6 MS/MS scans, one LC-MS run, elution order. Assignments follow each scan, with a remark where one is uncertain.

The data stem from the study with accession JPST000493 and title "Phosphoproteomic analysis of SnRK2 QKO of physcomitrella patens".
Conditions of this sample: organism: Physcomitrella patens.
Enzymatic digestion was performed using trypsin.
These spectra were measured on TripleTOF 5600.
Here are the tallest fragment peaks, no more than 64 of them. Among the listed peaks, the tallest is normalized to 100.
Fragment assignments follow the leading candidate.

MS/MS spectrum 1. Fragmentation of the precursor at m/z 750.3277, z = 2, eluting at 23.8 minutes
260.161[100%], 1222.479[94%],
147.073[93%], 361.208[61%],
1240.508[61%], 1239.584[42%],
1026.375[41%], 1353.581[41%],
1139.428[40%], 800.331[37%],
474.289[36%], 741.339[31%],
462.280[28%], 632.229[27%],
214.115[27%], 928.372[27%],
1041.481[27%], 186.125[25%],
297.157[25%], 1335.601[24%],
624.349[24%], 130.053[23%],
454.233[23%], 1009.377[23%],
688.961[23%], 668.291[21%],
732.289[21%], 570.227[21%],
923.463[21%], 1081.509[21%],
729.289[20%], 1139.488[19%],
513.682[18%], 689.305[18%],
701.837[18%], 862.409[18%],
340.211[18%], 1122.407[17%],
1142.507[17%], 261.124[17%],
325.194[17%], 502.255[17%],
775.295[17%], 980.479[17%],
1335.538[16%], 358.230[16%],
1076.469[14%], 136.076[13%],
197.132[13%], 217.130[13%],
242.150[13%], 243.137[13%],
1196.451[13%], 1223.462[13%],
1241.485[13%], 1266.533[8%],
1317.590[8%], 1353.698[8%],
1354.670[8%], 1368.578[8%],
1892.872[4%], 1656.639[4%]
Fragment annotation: 260.16 -> y2; 361.21 -> y3; 474.29 -> y4; 214.12 -> b2; 1026.38 -> b9; 1139.43 -> b10; 1240.51 -> b11; 1353.58 -> b12; 242.15 -> y2-H2O; 243.14 -> y2-NH3; 1368.58 -> y12-NH3; 632.23 -> b6-H3PO4; 729.29 -> b7-H3PO4; 800.33 -> b8-H3PO4; 928.37 -> b9-H3PO4; 1041.48 -> b10-H3PO4; 1122.41 -> b10-NH3; 1142.51 -> b11-H3PO4; 1222.48 -> b11-H2O; 1223.46 -> b11-NH3; 186.13 -> a2; 297.16 -> int PAQ
Best match: NVSM[+15.9949]DS[+79.9663]PAQITLQ
Assignment confidence: 0.95
Other possibilities: NVS[+79.9663]M[+15.9949]DSPAQITLQ (0.05)
Explained intensity: 49%
Specificity: one end was not made by the enzyme
Order taken from the database: N1-V2, S3-Q9

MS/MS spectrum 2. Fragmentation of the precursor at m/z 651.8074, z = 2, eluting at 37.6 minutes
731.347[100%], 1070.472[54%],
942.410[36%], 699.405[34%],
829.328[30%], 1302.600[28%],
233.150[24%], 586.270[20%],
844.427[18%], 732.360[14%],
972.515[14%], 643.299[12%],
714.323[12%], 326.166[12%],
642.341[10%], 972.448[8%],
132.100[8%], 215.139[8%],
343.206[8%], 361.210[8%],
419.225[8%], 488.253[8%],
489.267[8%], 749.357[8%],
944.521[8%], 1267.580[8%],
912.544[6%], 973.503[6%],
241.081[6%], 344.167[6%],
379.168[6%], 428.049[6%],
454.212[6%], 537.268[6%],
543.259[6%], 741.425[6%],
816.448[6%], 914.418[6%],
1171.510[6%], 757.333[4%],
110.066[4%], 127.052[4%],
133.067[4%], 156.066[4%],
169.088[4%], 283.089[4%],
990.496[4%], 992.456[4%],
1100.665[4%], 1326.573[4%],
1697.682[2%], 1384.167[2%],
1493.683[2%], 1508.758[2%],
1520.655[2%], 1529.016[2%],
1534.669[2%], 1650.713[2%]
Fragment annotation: 132.10 -> y1; 233.15 -> y2; 361.21 -> y3; 829.33 -> b7; 942.41 -> b8; 1070.47 -> b9; 1171.51 -> b10; 215.14 -> y2-H2O; 731.35 -> b7-H3PO4; 844.43 -> b8-H3PO4; 914.42 -> a8; 643.30 -> precursor-NH3 2+
Best match: RVYS[+79.9663]AGDIQTL
Assignment confidence: 0.70
Other possibilities: none of these (0.30)

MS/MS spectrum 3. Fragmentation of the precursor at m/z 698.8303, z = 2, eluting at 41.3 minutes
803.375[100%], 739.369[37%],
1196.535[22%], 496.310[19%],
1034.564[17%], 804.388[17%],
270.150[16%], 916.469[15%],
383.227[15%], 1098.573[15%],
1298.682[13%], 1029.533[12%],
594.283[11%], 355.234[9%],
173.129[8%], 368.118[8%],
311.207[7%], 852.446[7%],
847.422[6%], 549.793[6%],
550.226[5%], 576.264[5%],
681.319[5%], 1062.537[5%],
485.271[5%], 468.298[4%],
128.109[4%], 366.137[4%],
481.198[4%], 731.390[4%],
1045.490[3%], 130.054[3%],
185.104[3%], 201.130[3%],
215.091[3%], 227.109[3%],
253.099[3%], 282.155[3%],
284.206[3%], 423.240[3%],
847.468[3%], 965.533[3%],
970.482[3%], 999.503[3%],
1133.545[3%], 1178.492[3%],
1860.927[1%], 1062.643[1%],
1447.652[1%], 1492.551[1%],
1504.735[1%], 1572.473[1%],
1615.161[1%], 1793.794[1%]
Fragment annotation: 366.14 -> y3; 550.23 -> y5; 803.38 -> y7; 916.47 -> y8; 1029.53 -> y9; 1196.54 -> y10; 368.12 -> b3; 481.20 -> b4; 594.28 -> b5; 739.37 -> y7-CH4SO; 965.53 -> y9-CH4SO; 1098.57 -> y10-H3PO4; 549.79 -> y10-H3PO4 2+; 270.15 -> b3-H3PO4; 383.23 -> b4-H3PO4; 496.31 -> b5-H3PO4; 173.13 -> a2
Best match: TVS[+79.9663]LLPRPSEM[+15.9949]A
Assignment confidence: 0.98
Other possibilities: n/a
Explained intensity: 65%
Specificity: one end was not made by the enzyme
Order taken from the database: T1-V2, P6-R7, P8-S9, E10-A12

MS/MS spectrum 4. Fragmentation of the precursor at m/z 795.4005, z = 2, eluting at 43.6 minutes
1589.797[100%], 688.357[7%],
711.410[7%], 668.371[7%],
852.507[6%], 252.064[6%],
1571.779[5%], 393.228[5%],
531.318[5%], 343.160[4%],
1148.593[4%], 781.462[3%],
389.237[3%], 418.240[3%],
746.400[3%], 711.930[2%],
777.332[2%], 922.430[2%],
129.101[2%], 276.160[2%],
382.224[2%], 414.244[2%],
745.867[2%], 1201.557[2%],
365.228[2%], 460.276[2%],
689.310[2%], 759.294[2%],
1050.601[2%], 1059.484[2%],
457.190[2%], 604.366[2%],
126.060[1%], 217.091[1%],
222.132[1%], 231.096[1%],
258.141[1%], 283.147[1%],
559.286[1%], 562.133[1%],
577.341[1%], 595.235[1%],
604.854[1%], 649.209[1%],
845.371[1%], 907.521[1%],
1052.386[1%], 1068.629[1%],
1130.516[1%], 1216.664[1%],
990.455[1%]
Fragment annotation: 276.16 -> y2; 389.24 -> y3; 460.28 -> y4; 531.32 -> y5; 1059.48 -> b10; 1130.52 -> b11; 1201.56 -> b12; 129.10 -> y1-H2O; 258.14 -> y2-H2O; 1216.66 -> b13-H3PO4; 746.40 -> precursor-H3PO4 2+; 1589.80 -> precursor
Best match: GPAT[+79.9663]PSIQNLAALEK
Assignment confidence: 0.50
Other possibilities: GPATPS[+79.9663]IQNLAALEK (0.05); none of these (0.45)

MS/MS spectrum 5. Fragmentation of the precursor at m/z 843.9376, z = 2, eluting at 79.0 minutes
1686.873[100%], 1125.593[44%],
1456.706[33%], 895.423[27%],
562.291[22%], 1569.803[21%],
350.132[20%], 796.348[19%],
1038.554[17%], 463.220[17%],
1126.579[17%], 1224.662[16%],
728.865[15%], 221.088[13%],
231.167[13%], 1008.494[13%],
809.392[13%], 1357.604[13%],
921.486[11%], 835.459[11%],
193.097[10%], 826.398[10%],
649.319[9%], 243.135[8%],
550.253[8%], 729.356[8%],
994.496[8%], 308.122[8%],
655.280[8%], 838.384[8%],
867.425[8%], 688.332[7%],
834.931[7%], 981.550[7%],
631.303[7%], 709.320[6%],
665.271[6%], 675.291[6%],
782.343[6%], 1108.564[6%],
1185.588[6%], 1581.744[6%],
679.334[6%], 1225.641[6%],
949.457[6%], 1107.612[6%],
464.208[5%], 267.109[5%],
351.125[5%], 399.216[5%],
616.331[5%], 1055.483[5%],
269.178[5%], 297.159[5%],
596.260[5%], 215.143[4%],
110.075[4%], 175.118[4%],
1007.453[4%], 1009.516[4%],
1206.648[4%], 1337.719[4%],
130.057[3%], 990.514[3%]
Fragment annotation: 231.17 -> y2; 981.55 -> y9; 1038.55 -> y10; 1125.59 -> y11; 1224.66 -> y12; 1337.72 -> y13; 221.09 -> b2; 350.13 -> b3; 463.22 -> b4; 562.29 -> b5; 649.32 -> b6; 679.33 -> b13 2+; 1456.71 -> b14; 728.87 -> b14 2+; 1569.80 -> b15; 1108.56 -> y11-NH3; 1206.65 -> y12-H2O; 631.30 -> b6-H2O; 688.33 -> b7-H2O; 193.10 -> a2; 834.93 -> precursor-H2O 2+; 1686.87 -> precursor; 243.14 -> int EL
Best match: GYELVSGGTENHLVLV
Assignment confidence: 0.99
Other possibilities: n/a
Explained intensity: 57%
Specificity: one end was not made by the enzyme
Order taken from the database: G1-Y2, G8-L13

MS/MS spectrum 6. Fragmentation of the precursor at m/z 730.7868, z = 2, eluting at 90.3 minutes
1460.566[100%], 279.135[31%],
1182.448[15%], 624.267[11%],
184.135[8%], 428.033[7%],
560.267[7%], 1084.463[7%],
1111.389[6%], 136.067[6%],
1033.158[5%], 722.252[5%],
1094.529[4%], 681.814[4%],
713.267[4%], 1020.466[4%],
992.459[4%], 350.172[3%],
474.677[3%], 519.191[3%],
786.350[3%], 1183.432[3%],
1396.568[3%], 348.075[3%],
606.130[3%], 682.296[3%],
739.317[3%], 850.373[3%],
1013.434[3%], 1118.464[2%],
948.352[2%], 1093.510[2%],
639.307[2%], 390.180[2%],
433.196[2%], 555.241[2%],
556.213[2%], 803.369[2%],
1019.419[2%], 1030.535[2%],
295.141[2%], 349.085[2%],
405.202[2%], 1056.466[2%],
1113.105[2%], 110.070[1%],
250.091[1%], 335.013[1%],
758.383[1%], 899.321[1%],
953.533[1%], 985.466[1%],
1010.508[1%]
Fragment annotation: 279.14 -> y2; 350.17 -> y3; 739.32 -> y6; 555.24 -> b4; 722.25 -> b5; 948.35 -> b7; 474.68 -> b7 2+; 1111.39 -> b8; 556.21 -> b8 2+; 1182.45 -> b9; 624.27 -> b5-H3PO4; 850.37 -> b7-H3PO4; 1013.43 -> b8-H3PO4; 1084.46 -> b9-H3PO4; 681.81 -> precursor-H3PO4 2+; 1460.57 -> precursor; 110.07 -> imm. H
Best match: NM[+15.9949]RHS[+79.9663]PEYAPY
Assignment confidence: 0.95
Other possibilities: NMRH[+15.9949]S[+79.9663]PEYAPY (0.05)
Explained intensity: 66%
Specificity: one end was not made by the enzyme
Order taken from the database: N1-H4, P6-E7, P10-Y11